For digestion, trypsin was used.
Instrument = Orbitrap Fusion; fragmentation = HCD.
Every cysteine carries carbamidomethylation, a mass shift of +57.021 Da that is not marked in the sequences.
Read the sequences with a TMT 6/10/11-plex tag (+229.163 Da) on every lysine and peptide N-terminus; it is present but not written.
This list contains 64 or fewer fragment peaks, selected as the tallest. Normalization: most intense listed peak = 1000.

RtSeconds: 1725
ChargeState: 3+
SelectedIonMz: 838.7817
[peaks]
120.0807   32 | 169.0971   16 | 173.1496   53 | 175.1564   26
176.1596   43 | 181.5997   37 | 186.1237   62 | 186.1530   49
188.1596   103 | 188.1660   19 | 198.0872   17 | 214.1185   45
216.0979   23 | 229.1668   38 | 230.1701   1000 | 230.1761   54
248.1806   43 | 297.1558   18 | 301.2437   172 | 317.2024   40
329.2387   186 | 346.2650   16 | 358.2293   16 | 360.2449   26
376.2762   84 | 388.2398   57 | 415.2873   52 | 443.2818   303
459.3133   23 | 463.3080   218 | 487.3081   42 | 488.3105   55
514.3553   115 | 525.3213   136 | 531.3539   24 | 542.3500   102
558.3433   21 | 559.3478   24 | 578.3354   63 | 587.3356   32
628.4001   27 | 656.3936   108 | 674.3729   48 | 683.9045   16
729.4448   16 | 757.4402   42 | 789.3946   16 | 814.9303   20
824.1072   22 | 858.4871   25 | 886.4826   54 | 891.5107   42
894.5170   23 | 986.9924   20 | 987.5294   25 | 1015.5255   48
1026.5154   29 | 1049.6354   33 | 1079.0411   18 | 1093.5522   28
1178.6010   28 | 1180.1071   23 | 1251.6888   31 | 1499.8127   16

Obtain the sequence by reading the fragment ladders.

Precursor at m/z 838.7817 and 3+, hence neutral mass 2513.323 Da.

Take water plus a proton (19.018) as the start and read the y series from the C-terminus:
y1 376.2762: +357.2584 = K(+229.16)
y2 463.3080: +87.0318 = S
y3 578.3354: +115.0274 = D
y5 1049.6354: +471.3000 = maybe K(+229.16) + N; order not shown
y7 1251.6888: +202.0534 = maybe D + S; order not shown
y9 1499.8127: +248.1239 = maybe F + T; order not shown
Remainder from the last y ion to MH+: 1014.52 = a gap (residues unknown)

b ions in order from the N-terminus, measured from a proton (1.007):
b1 329.2387: +328.2314 = V with the terminal +229.16
b2 443.2818: +114.0431 = N
b3 542.3500: +99.0682 = V
b4 656.3936: +114.0436 = N
b5 757.4402: +101.0466 = T
b6 886.4826: +129.0424 = E
b7 1015.5255: +129.0429 = E

From these steps alone: VNVNTEE<248.1239><202.0534><471.3000>DSK.

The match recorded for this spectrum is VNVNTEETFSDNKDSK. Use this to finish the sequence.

The gap of 248.1239 is TF, calculated 248.116.
The gap of 202.0534 is SD, calculated 202.059.
The gap of 471.3000 is NK[TMT6plex], calculated 471.301.
Whole peptide: calculated 2513.322 Da, measured 2513.323.

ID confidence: 99%
Assignments:
m/z 376.2762: y1+
m/z 463.3080: y2+
m/z 578.3354: y3+
m/z 1049.6354: y5+
m/z 525.3213: y5++
m/z 1251.6888: y7+
m/z 1499.8127: y9+
m/z 814.9303: y10++
m/z 986.9924: y13++
m/z 1093.5522: y15++
m/z 329.2387: b1+
m/z 443.2818: b2+
m/z 542.3500: b3+
m/z 656.3936: b4+
m/z 757.4402: b5+
m/z 886.4826: b6+
m/z 1015.5255: b7+
m/z 1026.5154: b14++
m/z 301.2437: a1+
m/z 415.2873: a2+
m/z 514.3553: a3+
m/z 628.4001: a4+
m/z 729.4448: a5+
m/z 858.4871: a6+
m/z 987.5294: a7+
m/z 186.1237: int NV-CO
m/z 198.0872: int NT-H2O
m/z 214.1185: int NV
m/z 216.0979: int NT
m/z 587.3356: int DNK
m/z 120.0807: immonium F
m/z 230.1701: whole tag